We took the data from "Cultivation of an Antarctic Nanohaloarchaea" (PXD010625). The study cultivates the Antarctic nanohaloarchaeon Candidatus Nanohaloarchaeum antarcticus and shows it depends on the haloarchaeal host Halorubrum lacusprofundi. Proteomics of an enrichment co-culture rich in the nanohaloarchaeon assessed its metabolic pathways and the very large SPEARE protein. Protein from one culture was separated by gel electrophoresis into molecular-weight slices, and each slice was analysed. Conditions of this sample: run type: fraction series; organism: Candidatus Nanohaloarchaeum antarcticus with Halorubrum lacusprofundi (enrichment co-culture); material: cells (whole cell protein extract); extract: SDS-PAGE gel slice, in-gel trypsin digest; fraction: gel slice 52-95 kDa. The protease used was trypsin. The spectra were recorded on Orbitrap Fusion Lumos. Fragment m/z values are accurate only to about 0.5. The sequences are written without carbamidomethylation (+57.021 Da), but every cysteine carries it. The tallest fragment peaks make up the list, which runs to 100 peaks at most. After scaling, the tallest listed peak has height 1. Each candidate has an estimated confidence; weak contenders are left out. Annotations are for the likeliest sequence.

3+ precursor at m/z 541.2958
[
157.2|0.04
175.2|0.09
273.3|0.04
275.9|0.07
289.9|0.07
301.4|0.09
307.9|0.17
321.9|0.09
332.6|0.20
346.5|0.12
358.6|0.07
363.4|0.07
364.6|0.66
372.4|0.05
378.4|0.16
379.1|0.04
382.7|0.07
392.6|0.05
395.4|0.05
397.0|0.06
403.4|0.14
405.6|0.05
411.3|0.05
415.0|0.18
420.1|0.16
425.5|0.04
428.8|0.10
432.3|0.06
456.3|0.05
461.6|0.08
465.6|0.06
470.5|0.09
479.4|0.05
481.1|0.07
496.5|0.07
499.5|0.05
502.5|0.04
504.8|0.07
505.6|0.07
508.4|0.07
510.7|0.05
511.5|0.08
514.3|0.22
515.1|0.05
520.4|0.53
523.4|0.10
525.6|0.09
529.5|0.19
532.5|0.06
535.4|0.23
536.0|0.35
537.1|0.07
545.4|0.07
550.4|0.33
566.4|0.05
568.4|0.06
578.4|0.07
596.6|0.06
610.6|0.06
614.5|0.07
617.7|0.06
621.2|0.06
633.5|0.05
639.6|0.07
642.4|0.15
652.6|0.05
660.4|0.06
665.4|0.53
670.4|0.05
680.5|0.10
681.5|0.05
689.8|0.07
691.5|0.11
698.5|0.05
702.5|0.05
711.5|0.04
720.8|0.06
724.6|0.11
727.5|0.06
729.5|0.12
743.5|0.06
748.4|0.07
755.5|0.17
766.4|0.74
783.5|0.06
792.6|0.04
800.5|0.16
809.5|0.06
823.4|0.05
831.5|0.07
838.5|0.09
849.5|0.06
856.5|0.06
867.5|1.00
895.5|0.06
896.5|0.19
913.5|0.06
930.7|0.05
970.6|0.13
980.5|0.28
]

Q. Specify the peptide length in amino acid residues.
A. Its length is 13 residues.

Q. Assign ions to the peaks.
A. 175.2 (y1), 550.4 (y4), 665.4 (y5), 766.4 (y6), 867.5 (y7), 980.5 (y8), 432.3 (b3), 642.4 (b5), 321.9 (b5++), 755.5 (b6), 378.4 (b6++), 856.5 (b7), 428.8 (b7++), 724.6 (b12++), 470.5 (b8-H2O++), 535.4 (precursor-H2O+++)

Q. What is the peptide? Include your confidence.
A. M(ox)RKPLLTTDFLDR (0.99)

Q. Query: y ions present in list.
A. y1, y4, y5, y6, y7 and y8.

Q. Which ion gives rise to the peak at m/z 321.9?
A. Peak m/z 321.9 -> b5++: the first 5 residues (MRKPL), charge 2+.